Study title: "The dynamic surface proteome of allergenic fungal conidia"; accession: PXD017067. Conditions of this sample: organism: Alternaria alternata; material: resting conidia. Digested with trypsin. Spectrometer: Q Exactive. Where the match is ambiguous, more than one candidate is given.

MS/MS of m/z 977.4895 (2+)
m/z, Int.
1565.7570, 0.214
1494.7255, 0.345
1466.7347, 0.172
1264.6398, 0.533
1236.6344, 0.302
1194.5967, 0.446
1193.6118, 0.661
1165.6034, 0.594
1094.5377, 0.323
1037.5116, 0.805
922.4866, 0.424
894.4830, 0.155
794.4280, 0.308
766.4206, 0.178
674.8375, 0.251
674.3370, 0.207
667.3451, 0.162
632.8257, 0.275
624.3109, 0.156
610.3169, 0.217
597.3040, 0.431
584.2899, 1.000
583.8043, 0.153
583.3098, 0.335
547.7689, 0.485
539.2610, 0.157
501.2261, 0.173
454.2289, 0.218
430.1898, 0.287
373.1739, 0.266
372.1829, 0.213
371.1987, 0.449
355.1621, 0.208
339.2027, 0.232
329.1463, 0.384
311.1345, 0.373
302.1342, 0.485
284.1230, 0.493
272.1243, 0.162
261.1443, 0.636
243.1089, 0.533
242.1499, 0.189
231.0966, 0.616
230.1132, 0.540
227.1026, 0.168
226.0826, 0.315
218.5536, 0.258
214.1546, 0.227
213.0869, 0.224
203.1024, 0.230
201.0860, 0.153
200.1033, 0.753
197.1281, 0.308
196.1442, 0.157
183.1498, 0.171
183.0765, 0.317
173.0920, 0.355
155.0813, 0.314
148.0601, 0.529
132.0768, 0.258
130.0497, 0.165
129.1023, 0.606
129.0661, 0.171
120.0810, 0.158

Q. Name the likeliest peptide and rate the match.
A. NQQGRPLQDGVATEAQIE
Confidence: near certain
Other possibilities: none close

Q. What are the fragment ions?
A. 584.29 (b5) | 1037.51 (b9) | 200.10 (internal AQ) | 1193.61 (b11) | 261.14 (y2) | 231.10 (internal TE) | 1165.60 (a11) | 1264.64 (b12) | 243.11 (b2) | 148.06 (y1) | 284.12 (internal ATE-H2O) | 302.13 (internal ATE) | 547.77 (b10²⁺) | 597.30 (b11²⁺) | 922.49 (b8) | 329.15 (internal EAQ) | 311.13 (internal EAQ-H2O) | 173.09 (internal AT) | 1494.73 (b14) | 1094.54 (b10) | 183.08 (internal EA-H2O) | 226.08 (b2-NH3) | 155.08 (internal AT-H2O) | 794.43 (b7) | 430.19 (internal TEAQ) | 632.83 (b12²⁺) | 373.17 (internal ATEA) | 674.84 (b13-NH3²⁺) | 339.20 (internal PLQ) | 203.10 (internal TE-CO) | 214.15 (internal LQ-CO) | 213.09 (internal TE-H2O) | 454.23 (internal PLQD) | 610.32 (internal PLQDGV) | 1565.76 (b15) | 674.34 (b13-H2O²⁺) | 242.15 (internal LQ) | 1466.73 (a14) | 130.05 (y1-H2O) | 272.12 (internal DGV) | 539.26 (b10-NH3²⁺) | 624.31 (b12-NH3²⁺) | 201.09 (internal EA)

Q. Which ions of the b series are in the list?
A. b2, b5, b7, b8, b9, b10, b11, b12, b14 and b15.

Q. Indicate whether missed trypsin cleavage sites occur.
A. No.